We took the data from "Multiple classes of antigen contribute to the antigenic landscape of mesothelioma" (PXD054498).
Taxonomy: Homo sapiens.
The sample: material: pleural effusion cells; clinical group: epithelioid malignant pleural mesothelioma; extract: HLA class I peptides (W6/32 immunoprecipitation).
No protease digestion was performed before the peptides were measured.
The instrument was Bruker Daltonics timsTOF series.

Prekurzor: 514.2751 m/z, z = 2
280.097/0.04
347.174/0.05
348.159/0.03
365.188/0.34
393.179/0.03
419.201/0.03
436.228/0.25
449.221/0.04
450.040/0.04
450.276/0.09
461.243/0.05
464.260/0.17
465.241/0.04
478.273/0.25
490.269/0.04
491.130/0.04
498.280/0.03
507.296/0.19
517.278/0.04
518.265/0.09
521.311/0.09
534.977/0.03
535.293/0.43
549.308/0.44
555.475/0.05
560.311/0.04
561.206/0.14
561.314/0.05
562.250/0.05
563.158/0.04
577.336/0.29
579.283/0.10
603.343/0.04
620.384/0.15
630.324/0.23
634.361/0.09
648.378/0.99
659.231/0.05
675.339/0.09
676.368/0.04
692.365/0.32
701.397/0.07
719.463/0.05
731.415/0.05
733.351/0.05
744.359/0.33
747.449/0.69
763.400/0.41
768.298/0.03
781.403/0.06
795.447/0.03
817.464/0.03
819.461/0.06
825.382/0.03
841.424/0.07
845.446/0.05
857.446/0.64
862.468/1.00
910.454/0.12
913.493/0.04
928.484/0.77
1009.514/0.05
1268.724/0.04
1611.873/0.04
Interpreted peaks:
* 862.468 = b8
* 648.378 = b6
* 928.484 = y8
* 747.449 = b7
* 857.446 = y7
* 535.293 = b5
* 365.188 = internal-INH
* 744.359 = y6
* 436.228 = internal-AINH
* 478.273 = internal-INHI
* 630.324 = y5
* 507.296 = a5
* 464.260 = internal-NHIV
* 620.384 = a6
* 910.454 = y8-H2O
* 518.265 = b5-NH3
* 845.446 = b8-NH3
* 465.241 = internal-HIVD
* 517.278 = b5-H2O
Top candidate: VAINHIVDF
Certainty: very high, 99%
Runners-up: n/a
PTMs: none; Formula: C48H74N12O13; Monoisotopic mass: 1026.5498 Da; Error: -13.8 ppm; Backbone bonds with an ion: 8 of 8; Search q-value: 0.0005; Protein match: Ribonuclease P protein subunit p30 (RPP30, P78346); Observed mass: 1026.536 Da; Order not shown by the fragments: none